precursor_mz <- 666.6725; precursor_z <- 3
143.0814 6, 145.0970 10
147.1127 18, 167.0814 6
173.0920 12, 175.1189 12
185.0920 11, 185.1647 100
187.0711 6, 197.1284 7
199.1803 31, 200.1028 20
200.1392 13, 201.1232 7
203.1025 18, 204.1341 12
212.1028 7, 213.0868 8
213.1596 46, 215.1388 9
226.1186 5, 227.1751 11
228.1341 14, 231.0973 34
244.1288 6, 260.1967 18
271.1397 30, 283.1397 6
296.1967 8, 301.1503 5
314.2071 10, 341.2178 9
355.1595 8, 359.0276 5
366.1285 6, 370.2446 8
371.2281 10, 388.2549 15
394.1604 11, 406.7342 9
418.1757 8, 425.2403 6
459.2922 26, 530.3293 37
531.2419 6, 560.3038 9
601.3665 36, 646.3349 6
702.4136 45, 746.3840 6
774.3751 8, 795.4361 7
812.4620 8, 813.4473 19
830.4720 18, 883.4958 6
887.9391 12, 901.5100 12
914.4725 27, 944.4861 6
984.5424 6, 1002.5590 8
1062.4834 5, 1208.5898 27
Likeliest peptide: VITEYSDSTTAQTAAAQLK, probability 99%
Formula: C85H140N22O33; Calculated monoisotopic mass: 1996.9953 Da; Error: +0.2 ppm; Share of listed intensity explained: 68%; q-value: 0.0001; Source protein: Cell division coordinator CpoB (cpoB, B6EGK5); Position in protein: 234-252
Peak assignments: 147.1127 [y1], 260.1967 [y2], 388.2549 [y3], 459.2922 [y4], 530.3293 [y5], 601.3665 [y6], 702.4136 [y7], 830.4720 [y8], 901.5100 [y9], 1002.5590 [y10], 213.1596 [b2], 314.2071 [b3], 370.2446 [y3-H2O], 371.2281 [y3-NH3], 812.4620 [y8-H2O], 813.4473 [y8-NH3], 406.7342 [y8-H2O²⁺], 883.4958 [y9-H2O], 984.5424 [y10-H2O], 296.1967 [b3-H2O], 425.2403 [b4-H2O], 185.1647 [a2], 143.0814 [internal AA], 145.0970 [internal TA-CO], 173.0920 [internal TA], 185.0920 [internal TT-H2O], 197.1284 [internal IT-H2O], 200.1028 [internal AQ], 203.1025 [internal TT], 213.0868 [internal TE-H2O], 215.1388 [internal IT], 226.1186 [internal TAA-H2O], 231.0973 [internal TE], 244.1288 [internal TAA], 283.1397 [internal TAQ-H2O], 301.1503 [internal TAQ], 366.1285 [internal YSD], 394.1604 [internal TEY]
Another precursor seems to contribute: VGNM(ox)PAWGDALGK (2+, m/z 666.32): 204.1341 [y2], 271.1397 [b3], 418.1757 [b4], 560.3038 [y6], 746.3840 [y7], 914.4725 [y9]

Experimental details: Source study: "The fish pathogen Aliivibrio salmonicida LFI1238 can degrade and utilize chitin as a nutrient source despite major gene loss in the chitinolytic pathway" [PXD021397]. Sample from Aliivibrio salmonicida LFI1238. Sample details: strain: LFI1238; medium: minimal medium with 1% beta-chitin as sole carbon source; time: mid-exponential phase. Cleavage enzyme: trypsin. These are HCD spectra acquired on Q Exactive.